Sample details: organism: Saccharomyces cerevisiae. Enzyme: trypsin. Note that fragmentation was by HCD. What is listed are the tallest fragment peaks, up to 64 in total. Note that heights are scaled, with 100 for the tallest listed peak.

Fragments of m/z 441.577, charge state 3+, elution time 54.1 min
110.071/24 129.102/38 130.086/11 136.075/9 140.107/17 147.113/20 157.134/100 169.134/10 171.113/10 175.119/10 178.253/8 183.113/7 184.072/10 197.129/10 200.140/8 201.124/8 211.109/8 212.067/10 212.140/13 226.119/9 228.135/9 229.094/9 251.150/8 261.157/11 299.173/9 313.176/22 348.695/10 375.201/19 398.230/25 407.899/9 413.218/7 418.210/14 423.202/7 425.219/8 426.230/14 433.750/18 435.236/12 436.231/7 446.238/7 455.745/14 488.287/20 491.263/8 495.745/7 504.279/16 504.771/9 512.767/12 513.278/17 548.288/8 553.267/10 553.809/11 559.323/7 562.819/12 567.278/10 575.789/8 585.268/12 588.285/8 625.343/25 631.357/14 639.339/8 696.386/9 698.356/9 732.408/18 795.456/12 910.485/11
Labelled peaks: y1 +R = 175.119 | y6 = 631.357 | y7 +T = 732.408 | y8 2+ +H = 435.236 | y10 2+ +GV = 513.278 | y11 2+ +V = 562.819 | y12 3+ +P = 407.899 | b8 2+ = 375.201 | y8-H2O 2+ = 426.230 | y10-H2O 2+ = 504.279 | y10-NH3 2+ = 504.771 | y11-H2O 2+ = 553.809 | a2 = 171.113 | imm. H = 110.071
Candidate: TPVGVHTGSALQR (confidence 0.99)
Modified residues: none; Calculated monoisotopic mass: 1321.7102 Da; Intensity explained: 23%; Observed mass: 1321.709 Da; Stretches of unproven order: G4-V5, S9-Q12